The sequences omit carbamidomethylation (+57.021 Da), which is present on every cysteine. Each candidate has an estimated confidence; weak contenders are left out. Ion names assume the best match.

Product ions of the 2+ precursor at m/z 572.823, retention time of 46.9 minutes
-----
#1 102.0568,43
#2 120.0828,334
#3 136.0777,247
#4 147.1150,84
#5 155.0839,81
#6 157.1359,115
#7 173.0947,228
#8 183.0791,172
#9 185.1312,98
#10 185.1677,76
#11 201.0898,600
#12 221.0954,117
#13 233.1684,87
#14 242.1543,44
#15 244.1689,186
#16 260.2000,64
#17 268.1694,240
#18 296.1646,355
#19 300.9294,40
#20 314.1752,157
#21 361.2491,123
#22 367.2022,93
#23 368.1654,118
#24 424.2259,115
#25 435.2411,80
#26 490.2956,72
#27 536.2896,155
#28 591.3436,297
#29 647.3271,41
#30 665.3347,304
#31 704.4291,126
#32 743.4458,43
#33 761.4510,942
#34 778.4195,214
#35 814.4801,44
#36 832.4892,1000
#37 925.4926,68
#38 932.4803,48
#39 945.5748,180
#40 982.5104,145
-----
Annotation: [(185.1677, "a2"), (932.4803, "y8")]
Candidates:
  VIELSIDEAR: 60%
Measured neutral mass: 1143.631 Da

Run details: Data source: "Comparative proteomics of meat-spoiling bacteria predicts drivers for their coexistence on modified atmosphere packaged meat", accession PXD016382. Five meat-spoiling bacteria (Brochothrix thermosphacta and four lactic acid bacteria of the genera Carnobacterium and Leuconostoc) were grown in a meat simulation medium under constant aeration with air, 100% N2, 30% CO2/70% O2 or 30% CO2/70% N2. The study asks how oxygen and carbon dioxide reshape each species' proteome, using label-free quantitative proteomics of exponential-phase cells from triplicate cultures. Recorded for this sample: material: bacterial cells; medium: meat simulation medium; time: exponential growth phase. Digestion: trypsin. Instrument and fragmentation method: Q Exactive HF-X, HCD.